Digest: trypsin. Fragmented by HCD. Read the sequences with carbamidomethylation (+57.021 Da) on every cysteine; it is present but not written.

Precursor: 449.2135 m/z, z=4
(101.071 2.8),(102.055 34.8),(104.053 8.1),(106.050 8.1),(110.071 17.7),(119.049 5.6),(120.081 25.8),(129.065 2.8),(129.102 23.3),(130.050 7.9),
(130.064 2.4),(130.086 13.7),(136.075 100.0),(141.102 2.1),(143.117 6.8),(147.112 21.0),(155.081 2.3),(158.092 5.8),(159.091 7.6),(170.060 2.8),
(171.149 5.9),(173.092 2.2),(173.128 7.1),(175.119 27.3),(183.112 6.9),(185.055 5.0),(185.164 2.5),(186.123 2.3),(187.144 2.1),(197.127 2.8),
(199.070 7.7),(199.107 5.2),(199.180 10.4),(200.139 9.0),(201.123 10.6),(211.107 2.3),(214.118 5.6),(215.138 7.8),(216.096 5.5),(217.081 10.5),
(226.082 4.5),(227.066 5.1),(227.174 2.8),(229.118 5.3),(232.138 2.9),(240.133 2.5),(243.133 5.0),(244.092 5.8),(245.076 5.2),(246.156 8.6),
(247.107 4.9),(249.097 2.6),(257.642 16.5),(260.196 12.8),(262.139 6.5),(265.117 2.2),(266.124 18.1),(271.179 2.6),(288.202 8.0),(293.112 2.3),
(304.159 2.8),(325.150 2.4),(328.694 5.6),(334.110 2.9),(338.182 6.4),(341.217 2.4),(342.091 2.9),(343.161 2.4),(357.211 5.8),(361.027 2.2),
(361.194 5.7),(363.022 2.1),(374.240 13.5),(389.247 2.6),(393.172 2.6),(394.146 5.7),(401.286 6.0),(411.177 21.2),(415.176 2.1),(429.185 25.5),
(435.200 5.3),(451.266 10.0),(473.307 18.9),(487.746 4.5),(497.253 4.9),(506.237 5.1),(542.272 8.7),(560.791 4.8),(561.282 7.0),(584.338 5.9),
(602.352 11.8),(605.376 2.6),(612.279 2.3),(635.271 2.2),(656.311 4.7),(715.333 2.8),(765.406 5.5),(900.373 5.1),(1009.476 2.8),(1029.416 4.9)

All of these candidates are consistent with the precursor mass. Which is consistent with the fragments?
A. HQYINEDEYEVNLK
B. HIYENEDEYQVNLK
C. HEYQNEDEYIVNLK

A
Matched b and y ion counts: 13 for A, 4 for B and 4 for C.

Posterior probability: 99%
Annotated peaks: 101.071 is immonium Q; 102.055 is immonium E; 110.071 is immonium H; 129.102 is y1-H2O; 130.086 is y1-NH3; 136.075 is immonium Y; 147.112 is y1; 249.097 is b2-NH3; 260.196 is y2; 266.124 is b2; 325.150 is internal EVN-H2O; 343.161 is internal EVN; 357.211 is y3-NH3; 374.240 is y3; 411.177 is b3-H2O; 429.185 is b3; 473.307 is y4; 542.272 is b4; 584.338 is y5-H2O; 602.352 is y5; 656.311 is b5; 765.406 is y6; 900.373 is b7; 1009.476 is y8; 1029.416 is b8